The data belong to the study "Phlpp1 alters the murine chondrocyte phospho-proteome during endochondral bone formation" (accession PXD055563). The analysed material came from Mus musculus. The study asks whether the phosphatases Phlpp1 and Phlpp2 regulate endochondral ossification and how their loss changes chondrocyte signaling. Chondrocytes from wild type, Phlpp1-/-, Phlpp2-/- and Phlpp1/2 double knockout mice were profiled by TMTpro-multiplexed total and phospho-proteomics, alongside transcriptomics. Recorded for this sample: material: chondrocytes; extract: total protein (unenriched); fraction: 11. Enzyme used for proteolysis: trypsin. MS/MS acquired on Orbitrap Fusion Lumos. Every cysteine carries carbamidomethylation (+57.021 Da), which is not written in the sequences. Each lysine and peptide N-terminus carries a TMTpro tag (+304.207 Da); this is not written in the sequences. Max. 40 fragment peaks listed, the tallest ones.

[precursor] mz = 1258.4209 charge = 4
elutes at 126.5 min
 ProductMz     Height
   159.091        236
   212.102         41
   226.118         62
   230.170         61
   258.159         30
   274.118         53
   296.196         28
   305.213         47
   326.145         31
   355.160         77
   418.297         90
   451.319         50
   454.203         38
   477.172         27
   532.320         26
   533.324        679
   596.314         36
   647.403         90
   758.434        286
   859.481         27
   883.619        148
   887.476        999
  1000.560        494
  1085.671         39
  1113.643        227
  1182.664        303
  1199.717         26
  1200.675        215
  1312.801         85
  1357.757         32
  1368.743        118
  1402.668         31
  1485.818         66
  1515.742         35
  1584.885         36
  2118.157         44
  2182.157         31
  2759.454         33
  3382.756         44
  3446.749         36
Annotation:
159.091,Imm-W
212.102,int PN
226.118,int PQ
274.118,int SW
296.196,int VVP
305.213,cleaved tag
326.145,int PNN
355.160,int PQE
418.297,b1
451.319,y1
454.203,int PNNQ
533.324,b2
758.434,b4
859.481,a5
883.619,y2
887.476,b5
1000.560,b6
1085.671,y4
1113.643,b7
1182.664,b8-H2O
1199.717,y5
1200.675,b8
1312.801,y6
1368.743,b9-H2O
1485.818,b10
1584.885,b11
2118.157,y13-CH4SO
2182.157,y13
2759.454,y19-CH4SO
3382.756,y25-CH4SO
3446.749,y25
Likeliest peptide: LDPQELLSWVVPNNQGIAQEEALHLIDEM(ox)DLNSDKK
P(correct): 0.90
Modifications: oxidation on M29; Formula: C203[13C]21H360N50[15N]6O71S; Mass error: +0.3 ppm; Share of listed intensity explained: 93%; Cleavages seen: 15 of 35; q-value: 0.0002; Neutral mass: 5029.654 Da